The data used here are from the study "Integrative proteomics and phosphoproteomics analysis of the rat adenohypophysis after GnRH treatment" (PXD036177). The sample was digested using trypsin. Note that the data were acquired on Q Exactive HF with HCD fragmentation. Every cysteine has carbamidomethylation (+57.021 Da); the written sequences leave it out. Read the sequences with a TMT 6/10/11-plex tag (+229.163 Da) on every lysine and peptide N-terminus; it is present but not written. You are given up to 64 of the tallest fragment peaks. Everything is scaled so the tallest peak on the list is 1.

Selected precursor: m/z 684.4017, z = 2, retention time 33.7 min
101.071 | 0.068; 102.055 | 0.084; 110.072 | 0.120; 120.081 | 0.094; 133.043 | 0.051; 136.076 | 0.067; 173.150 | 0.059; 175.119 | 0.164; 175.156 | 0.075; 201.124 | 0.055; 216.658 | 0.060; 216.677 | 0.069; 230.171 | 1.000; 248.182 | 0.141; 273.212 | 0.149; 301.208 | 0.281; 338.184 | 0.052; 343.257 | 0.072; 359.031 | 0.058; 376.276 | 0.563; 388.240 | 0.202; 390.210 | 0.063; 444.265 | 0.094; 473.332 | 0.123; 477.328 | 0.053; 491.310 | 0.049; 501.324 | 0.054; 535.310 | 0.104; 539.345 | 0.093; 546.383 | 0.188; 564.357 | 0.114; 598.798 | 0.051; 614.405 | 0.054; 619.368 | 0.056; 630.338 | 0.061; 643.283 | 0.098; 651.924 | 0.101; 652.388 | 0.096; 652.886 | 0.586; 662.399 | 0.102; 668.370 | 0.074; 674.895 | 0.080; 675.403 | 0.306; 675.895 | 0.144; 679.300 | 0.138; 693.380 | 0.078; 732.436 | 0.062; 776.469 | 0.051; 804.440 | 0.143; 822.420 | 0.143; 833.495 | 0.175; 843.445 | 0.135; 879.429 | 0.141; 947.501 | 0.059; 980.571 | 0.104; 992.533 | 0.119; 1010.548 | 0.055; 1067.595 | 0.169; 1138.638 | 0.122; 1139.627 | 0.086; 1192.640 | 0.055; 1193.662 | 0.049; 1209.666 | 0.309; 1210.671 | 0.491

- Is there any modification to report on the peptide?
  No modification to report.

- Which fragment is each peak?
  - y1, 376.28
- y3, 546.38
- y5, 776.47
- y6, 833.50
- y7, 980.57
- y8, 1067.60
- b1, 301.21
- b2, 388.24
- b3, 535.31
- b5, 693.38
- b6, 822.42
- b8, 992.53
- a1, 273.21
- prec-H2O 2+, 675.40
- imm(E), 102.06
- imm(F), 120.08
- tag ion, 230.17

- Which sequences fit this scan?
  ASFGTEGLK
Probability correct: 99%

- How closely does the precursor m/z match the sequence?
  m/z calculated: 684.4004. Resulting error: +1.9 ppm.

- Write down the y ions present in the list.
  y1, y3, y5, y6, y7 and y8.